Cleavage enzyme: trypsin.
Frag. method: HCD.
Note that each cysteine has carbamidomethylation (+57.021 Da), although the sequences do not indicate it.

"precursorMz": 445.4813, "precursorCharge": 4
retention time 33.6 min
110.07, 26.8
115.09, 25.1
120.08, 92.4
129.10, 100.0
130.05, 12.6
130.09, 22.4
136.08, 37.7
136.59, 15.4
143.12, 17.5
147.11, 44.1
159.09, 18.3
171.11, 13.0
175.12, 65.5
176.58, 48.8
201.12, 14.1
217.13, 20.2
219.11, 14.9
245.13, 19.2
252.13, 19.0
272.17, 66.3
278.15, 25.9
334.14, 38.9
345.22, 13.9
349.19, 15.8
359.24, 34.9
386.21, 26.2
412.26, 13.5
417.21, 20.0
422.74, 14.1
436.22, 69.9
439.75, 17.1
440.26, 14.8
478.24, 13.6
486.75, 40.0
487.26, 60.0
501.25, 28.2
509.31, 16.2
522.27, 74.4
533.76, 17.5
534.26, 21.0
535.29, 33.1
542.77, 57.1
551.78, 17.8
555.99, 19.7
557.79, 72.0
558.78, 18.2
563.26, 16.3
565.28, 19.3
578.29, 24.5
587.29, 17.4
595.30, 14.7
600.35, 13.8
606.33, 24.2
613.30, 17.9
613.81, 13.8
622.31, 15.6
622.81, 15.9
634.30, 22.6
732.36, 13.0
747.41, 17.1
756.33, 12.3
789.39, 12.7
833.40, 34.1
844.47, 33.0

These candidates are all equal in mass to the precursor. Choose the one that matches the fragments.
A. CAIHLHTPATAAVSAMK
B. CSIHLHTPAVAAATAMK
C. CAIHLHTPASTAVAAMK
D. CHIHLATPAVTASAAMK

The answer is A. Counting the matched b and y ions gives 14 for A, 5 for B, 8 for C and 8 for D.

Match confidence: near certain
Peaks accounted for: immonium H (110.07) | y1-H2O (129.10) | y1-NH3 (130.09) | y1 (147.11) | y2 (278.15) | y3 (349.19) | b7^2 (417.21) | y4 (436.22) | b9^2 (501.25) | y5 (535.29) | b10-H2O^2 (542.77) | b10^2 (551.78) | b11-H2O^2 (578.29) | b11^2 (587.29) | b5 (595.30) | y6 (606.33) | b12-H2O^2 (613.81) | b12^2 (622.81) | b6 (732.36) | b7 (833.40)